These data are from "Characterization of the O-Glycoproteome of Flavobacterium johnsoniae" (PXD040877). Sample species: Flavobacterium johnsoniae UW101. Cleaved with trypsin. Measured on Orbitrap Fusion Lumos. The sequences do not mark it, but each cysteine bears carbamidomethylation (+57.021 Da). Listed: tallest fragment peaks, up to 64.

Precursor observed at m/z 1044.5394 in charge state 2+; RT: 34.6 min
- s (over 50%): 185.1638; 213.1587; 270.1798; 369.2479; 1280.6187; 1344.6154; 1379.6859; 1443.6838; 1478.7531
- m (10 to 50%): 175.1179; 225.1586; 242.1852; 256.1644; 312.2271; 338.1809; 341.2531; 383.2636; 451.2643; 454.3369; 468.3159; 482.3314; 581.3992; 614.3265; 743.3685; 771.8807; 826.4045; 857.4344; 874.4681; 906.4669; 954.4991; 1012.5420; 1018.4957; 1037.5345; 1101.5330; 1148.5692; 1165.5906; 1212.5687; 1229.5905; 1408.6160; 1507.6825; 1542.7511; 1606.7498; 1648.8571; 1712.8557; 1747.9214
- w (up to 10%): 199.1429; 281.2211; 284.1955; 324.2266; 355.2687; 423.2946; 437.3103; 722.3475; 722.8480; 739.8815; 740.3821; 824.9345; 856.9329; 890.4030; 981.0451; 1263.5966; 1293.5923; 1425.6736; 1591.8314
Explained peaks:
m/z 175.1179: y1 +R
m/z 338.1809: y2 +Y
m/z 451.2643: y3 +L
m/z 614.3265: y4 +Y
m/z 743.3685: y5 +E
m/z 890.4030: y6 +M[+15.9949]
m/z 1018.4957: y7 +K
m/z 1293.5923: y9 +QM[+15.9949]
m/z 1408.6160: y10 +D
m/z 1507.6825: y11 +V
m/z 1606.7498: y12 +V
m/z 213.1587: b2 +LV
m/z 312.2271: b3 +V
m/z 369.2479: b4 +G
m/z 482.3314: b5 +I
m/z 581.3992: b6 +V
m/z 826.4045: y6-CH4SO
m/z 954.4991: y7-CH4SO
m/z 1101.5330: y8-CH4SO
m/z 1229.5905: y9-CH4SO
m/z 1344.6154: y10-CH4SO
m/z 1443.6838: y11-CH4SO
m/z 1542.7511: y12-CH4SO
m/z 1712.8557: y14-CH4SO
m/z 185.1638: a2
m/z 341.2531: a4
m/z 454.3369: a5
m/z 1012.5420: prec-CH4SO 2+
m/z 256.1644: int(VVG)
m/z 270.1798: int(VGI)
ID: LVVGIVVDQM[+15.9949]KM[+15.9949]EYLYR
Confidence: 99%
Modified residues: oxidation on M10 and oxidation on M12
Elemental formula: C94H154N22O27S2
Precursor mass error: -7.3 ppm
Share of listed intensity explained: 60%
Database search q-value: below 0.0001
Source protein: Type I phosphodiesterase/nucleotide pyrophosphatase (Fjoh_0023, A5FP14)
Position in protein: 24-40
Observed mass: 2087.064 Da
Residues whose order the peaks leave open: L1-V2, Q9-M10